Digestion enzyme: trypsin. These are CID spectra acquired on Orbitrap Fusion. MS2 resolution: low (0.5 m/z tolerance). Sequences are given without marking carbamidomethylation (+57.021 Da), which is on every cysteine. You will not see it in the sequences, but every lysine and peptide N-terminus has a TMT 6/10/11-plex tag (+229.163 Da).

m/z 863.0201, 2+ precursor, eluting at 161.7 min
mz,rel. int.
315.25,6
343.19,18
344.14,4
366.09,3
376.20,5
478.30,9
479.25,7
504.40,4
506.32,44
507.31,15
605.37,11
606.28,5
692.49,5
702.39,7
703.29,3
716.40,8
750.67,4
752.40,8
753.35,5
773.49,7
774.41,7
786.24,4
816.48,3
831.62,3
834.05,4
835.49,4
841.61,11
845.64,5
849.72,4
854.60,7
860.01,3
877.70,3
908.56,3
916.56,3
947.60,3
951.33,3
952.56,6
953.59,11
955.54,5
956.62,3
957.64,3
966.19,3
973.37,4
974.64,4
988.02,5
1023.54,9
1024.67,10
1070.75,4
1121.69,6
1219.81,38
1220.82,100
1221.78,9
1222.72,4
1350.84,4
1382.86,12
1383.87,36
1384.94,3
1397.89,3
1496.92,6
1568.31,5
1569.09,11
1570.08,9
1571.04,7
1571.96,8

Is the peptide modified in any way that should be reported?
Modifications to report: none.

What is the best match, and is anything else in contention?
- LYPVASLFTQK - 99%

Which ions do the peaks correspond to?
a1 (315.25), b1 (343.19), y1 (376.20), a2 (478.30), y2 (504.40), b2 (506.32), b2 iso1 (507.31), y3 (605.37), y3 iso1 (606.28), b4 (702.39), b4 iso1 (703.29), y4 (752.40), y4 iso1 (753.35), b5 (773.49), y6 (952.56), b7-18 (955.54), b7-18 iso1 (956.62), y7 (1023.54), y9 (1219.81), y10 (1382.86)

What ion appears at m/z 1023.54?
Peak m/z 1023.54 -> y7: the last 7 residues (ASLFTQK), charge 1+.